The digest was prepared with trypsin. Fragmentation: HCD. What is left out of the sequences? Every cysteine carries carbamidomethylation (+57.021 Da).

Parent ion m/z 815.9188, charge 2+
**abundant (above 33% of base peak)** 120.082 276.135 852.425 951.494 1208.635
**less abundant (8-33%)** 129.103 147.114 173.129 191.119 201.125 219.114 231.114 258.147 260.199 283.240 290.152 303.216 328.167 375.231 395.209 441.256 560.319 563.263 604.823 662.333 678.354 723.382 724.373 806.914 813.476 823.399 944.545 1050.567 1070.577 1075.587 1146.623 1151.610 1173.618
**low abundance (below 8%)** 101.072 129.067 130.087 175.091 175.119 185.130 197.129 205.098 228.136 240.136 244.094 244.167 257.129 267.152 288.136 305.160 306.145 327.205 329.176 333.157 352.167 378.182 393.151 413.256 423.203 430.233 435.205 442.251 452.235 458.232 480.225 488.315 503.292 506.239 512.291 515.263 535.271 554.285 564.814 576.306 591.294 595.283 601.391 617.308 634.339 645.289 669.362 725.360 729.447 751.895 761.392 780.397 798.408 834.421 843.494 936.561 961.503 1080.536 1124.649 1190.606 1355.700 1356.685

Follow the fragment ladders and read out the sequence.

The precursor has m/z 815.9188 and charge 2+, which gives a neutral mass of 1629.823 Da.

From a start of water plus a proton (19.018), the y ions read from the C-terminal end:
y1 147.114: +128.096 = K
y2 303.216: +156.102 = R
y4 503.292: +200.076 = a gap (could be A + E, in either order)
y5 560.319: +57.027 = G
y6 723.382: +163.063 = Y
y7 852.425: +129.043 = E
y8 951.494: +99.069 = V
y9 1050.567: +99.073 = V
y10 1151.610: +101.043 = T
y11 1208.635: +57.025 = G
y12 1355.700: +147.065 = F
Final y -> MH+: 275.13 = a gap (could be F + Q, or K + M(+15.99), in either order)

With a proton (1.007) as the starting point, the b ladder from the N-terminus reads:
b? 129.067: +128.060 = a gap (could be Q, or A + G, in either order)
b? 276.135: +147.068 = F
b? 423.203: +147.068 = F
b? 480.225: +57.022 = G

From these steps alone: <128.060>FFGTVVEYG<200.076>RK.

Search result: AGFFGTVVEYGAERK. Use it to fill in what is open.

- AG: calculated 128.059, observed 128.060
- AE: calculated 200.080, observed 200.076
Total: 1629.815 Da calculated, 1629.823 Da from the precursor.

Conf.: confident, 99%
Interpreted peaks: imm F at 120.082 | y8 at 951.494 | b3 at 276.135 | y7 at 852.425 | y11 at 1208.635 | int TV-CO at 173.129 | y6 at 723.382 | y9 at 1050.567 | y5 at 560.319 | y1 at 147.114 | b6-H2O at 563.263 | int GTV at 258.147 | y12 2+ at 678.354 | b7-H2O at 662.333 | int TV at 201.125 | y1-H2O at 129.103 | a4 at 395.209 | y10 at 1151.610 | precursor-H2O 2+ at 806.914 | y11 2+ at 604.823 | y2 at 303.216 | y12 at 1355.700 | int FGT-H2O at 288.136 | y1-NH3 at 130.087 | b2 at 129.067 | int GTV-H2O at 240.136 | a5 at 452.235 | y7-H2O at 834.421 | b4 at 423.203 | int FGT at 306.145 | y13 2+ at 751.895 | y14 2+ at 780.397 | y11-H2O at 1190.606 | a2 at 101.072 | y4 at 503.292 | int GF at 205.098 | int GFF at 352.167 | y10 2+ at 576.306 | b8-H2O at 761.392 | b5 at 480.225